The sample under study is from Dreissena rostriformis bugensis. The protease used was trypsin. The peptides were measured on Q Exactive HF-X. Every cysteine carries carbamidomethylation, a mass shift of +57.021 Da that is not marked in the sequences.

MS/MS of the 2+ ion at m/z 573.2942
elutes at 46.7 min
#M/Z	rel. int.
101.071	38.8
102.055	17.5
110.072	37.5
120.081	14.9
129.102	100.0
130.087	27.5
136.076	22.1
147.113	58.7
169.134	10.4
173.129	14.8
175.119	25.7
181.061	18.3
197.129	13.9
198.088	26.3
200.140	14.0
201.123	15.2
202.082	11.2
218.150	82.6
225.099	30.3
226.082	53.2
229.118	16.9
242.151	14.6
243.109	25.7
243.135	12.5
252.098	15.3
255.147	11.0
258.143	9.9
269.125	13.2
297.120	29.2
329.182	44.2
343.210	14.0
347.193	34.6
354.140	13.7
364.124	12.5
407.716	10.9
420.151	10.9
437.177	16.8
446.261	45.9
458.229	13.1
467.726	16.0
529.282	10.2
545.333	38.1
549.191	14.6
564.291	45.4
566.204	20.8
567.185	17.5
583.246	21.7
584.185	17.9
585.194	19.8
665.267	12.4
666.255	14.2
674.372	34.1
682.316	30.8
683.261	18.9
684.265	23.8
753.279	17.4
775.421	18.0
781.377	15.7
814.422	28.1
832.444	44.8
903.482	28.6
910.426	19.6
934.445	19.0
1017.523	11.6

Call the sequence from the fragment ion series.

The precursor has m/z 573.2942 and charge 2+, which gives a neutral mass of 1144.574 Da.

We read the y series from the C-terminus, starting from water plus a proton (19.018):
y1 147.113: +128.095 = K
y2 218.150: +71.037 = A
y3 347.193: +129.043 = E
y4 446.261: +99.068 = V
y5 545.333: +99.072 = V
y6 674.372: +129.039 = E
y7 775.421: +101.049 = T
y8 832.444: +57.023 = G
y9 903.482: +71.038 = A
y10 1017.523: +114.041 = N
From the final y ion to the whole peptide (MH+): 128.06 = Q

matched_peptide = QNAGTEVVEAK; calculated_mass = 1144.572 Da.

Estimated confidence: almost certain
Explained peaks: 147.113 (y(1) +K), 218.150 (y(2) +A), 347.193 (y(3) +E), 446.261 (y(4) +V), 545.333 (y(5) +V), 674.372 (y(6) +E), 775.421 (y(7) +T), 832.444 (y(8) +G), 903.482 (y(9) +A), 1017.523 (y(10) +N), 243.109 (b(2) +QN), 129.102 (y(1)-H2O), 130.087 (y(1)-NH3), 200.140 (y(2)-H2O), 201.123 (y(2)-NH3), 329.182 (y(3)-H2O), 407.716 (y(8)-H2O++), 225.099 (b(2)-H2O), 226.082 (b(2)-NH3), 297.120 (b(3)-NH3), 354.140 (b(4)-NH3), 583.246 (b(6)-H2O), 682.316 (b(7)-H2O), 781.377 (b(8)-H2O), 910.426 (b(9)-H2O), 101.071 (a(1)), 564.291 (precursor-H2O++), 229.118 (EV internal), 102.055 (E immonium)